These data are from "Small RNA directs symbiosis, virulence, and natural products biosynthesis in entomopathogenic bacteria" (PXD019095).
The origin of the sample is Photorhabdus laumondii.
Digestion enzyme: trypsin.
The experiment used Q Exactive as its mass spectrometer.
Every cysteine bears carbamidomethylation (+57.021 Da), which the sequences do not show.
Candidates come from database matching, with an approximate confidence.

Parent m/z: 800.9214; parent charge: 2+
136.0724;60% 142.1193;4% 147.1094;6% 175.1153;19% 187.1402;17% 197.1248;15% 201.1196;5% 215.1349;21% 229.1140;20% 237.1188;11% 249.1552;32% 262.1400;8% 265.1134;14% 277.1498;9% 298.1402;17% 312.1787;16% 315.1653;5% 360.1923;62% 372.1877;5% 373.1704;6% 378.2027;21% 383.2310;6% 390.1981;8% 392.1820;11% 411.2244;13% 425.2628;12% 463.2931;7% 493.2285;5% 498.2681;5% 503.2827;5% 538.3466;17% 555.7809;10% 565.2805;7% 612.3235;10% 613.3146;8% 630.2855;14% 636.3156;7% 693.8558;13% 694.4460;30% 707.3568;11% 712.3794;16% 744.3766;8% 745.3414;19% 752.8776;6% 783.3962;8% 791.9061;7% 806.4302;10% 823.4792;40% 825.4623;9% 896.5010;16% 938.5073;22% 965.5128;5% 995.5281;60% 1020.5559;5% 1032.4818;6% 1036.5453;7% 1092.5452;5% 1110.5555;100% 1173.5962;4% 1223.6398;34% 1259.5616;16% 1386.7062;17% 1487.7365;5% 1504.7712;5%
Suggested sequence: ITYIDGN(+0.98)EGVLLHR (confident, 99%)
Chemical formula: C71H113N19O23 | Calculated monoisotopic mass: 1599.8257 Da | Cleavages seen: 10 of 13 | Protein: Citrate synthase (GPY51_02795, A0A6L9JJ64) | Location: 57-70 | Order taken from the database: E8-V10, H13-R14
Fragment ions: 1110.5555: y10, 360.1923: b3-H2O, 995.5281: y9, 823.4792: y7, 1223.6398: y11, 249.1552: YI-CO internal, 938.5073: y8, 378.2027: b3, 229.1140: ID internal, 1386.7062: y12, 538.3466: y4, 312.1787: y2, 693.8558: y12++, 425.2628: y3, 392.1820: YID internal, 555.7809: y10++, 612.3235: y11++, 277.1498: YI internal, 744.3766: y13++, 493.2285: TYID internal, 1092.5452: y10-H2O, 498.2681: y9++, 201.1196: ID-CO internal